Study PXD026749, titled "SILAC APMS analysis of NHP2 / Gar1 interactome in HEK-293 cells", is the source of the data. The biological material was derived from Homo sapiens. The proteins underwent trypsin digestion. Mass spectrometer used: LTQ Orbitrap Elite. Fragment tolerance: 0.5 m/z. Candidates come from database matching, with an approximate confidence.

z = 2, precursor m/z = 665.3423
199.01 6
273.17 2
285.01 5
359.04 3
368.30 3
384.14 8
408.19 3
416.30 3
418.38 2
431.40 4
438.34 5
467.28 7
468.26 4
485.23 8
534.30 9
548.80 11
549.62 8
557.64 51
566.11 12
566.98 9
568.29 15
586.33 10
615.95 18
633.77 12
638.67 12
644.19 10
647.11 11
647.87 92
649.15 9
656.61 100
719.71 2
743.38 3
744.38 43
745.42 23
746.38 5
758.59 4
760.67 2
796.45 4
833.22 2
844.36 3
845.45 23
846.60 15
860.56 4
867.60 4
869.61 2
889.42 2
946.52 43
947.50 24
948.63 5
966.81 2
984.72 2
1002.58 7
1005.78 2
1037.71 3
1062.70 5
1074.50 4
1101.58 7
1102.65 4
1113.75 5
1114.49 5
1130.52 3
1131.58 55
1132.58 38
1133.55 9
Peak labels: {"y3+": 431.40, "y6+": 744.38, "y7+": 845.45, "y8+": 946.52, "y9+": 1074.50, "y10+": 1131.58, "y11++": 615.95, "b2+": 199.01, "b4+": 384.14, "b5+": 485.23, "b6+": 586.33, "y10-NH3+": 1114.49, "b5-H2O+": 467.28, "b6-H2O+": 568.29, "p-H2O++": 656.61, "y6+ isotope": 745.42, "y7+ isotope": 846.60, "y8+ isotope": 947.50, "y10+ isotope": 1132.58}
Candidate: VVGQTTPESFEK(+8) 0.99
Modifications: a heavy SILAC label on K12; Formula: C52[13C]6H92N12[15N]2O21; Theoretical neutral mass: 1328.6703 Da; Explained intensity: 55%; Species: Homo sapiens; Neutral mass: 1328.670 Da; Residues whose order the peaks leave open: P7-S9, F10-K12